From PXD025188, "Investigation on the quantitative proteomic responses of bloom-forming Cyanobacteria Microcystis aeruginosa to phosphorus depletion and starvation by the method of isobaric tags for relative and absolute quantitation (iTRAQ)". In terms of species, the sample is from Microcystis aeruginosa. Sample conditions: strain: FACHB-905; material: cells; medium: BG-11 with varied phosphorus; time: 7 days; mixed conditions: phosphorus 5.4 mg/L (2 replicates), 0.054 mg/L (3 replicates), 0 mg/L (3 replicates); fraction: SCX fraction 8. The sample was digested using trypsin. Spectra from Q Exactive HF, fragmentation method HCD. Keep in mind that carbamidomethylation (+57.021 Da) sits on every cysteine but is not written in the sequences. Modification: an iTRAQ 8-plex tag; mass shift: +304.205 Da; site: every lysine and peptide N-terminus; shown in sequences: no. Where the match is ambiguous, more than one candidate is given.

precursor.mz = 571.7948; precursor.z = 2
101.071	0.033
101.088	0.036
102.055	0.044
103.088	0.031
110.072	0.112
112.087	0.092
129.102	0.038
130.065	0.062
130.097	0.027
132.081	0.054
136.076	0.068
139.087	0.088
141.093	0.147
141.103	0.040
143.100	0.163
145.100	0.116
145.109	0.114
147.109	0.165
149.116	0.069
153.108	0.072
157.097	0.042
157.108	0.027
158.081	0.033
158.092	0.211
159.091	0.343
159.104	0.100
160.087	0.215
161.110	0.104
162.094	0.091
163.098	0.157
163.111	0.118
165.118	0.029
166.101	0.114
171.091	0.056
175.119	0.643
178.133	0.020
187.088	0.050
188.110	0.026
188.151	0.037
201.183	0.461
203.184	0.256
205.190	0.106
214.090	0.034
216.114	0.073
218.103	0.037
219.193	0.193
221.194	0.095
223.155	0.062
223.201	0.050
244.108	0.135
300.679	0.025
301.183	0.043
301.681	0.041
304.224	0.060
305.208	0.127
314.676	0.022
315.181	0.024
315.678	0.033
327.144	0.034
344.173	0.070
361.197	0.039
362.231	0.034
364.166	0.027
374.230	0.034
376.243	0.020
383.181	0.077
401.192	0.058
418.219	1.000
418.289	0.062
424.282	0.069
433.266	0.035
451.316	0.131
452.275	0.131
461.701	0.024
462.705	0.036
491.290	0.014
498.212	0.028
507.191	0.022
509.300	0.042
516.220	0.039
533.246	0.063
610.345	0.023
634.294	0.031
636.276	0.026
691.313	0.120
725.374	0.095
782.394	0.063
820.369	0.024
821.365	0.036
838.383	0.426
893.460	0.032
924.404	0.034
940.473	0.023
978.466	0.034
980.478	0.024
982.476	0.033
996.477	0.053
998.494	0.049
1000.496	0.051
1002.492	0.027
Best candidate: FGTDGWR [0.99]
Modifications: only the fixed ones; Molecular formula: C45[13C]7H75N14[15N]O14; Precursor mass error: -6.4 ppm; Explained intensity: 35%; Bonds covered: 6 of 6; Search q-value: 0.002; Taxon: Microcystis aeruginosa; Measured neutral mass: 1141.575 Da; Residues the ladder does not order: none
Marked peaks: [(418.22, "y3"), (175.12, "y1"), (159.09, "immonium W"), (158.09, "y1-NH3"), (452.28, "b1"), (691.31, "y6"), (725.37, "b4"), (112.09, "immonium R-NH3"), (344.17, "y2-NH3"), (424.28, "a1"), (533.25, "y4"), (782.39, "b5"), (401.19, "y3-NH3"), (509.30, "b2"), (516.22, "y4-NH3"), (361.20, "y2"), (634.29, "y5"), (157.11, "y1-H2O"), (610.35, "b3"), (491.29, "b2-H2O")]